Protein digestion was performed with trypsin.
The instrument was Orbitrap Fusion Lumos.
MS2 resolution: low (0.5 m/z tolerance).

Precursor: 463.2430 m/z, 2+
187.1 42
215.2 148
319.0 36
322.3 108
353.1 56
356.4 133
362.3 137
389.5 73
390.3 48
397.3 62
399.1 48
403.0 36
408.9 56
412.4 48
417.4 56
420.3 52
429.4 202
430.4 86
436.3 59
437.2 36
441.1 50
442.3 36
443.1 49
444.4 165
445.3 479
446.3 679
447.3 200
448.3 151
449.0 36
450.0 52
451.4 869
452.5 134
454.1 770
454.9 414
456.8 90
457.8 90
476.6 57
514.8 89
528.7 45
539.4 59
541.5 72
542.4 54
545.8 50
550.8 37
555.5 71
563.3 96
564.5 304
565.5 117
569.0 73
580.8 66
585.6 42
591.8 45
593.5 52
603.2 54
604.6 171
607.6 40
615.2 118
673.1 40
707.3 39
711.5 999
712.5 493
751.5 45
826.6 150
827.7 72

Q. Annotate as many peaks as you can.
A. b2 215.2, y2 322.3, y5^2 356.4, b3 362.3, y3 451.4, y3 M+1 452.5, p-H2O^2 454.1, y4 564.5, y4 M+1 565.5, b5 604.6, y5 711.5, y5 M+1 712.5, b6 751.5, y6 826.6, y6 M+1 827.7

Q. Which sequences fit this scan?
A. VDFLEFR
Confidence: very strong, 99%

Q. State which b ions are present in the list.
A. b2, b3, b5 and b6.

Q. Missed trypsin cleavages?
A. None.

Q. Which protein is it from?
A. EF-hand domain-containing protein (SELMODRAFT_118883, D8SKC6), residues 118 to 124; the same sequence is also encoded elsewhere (other genes: 1).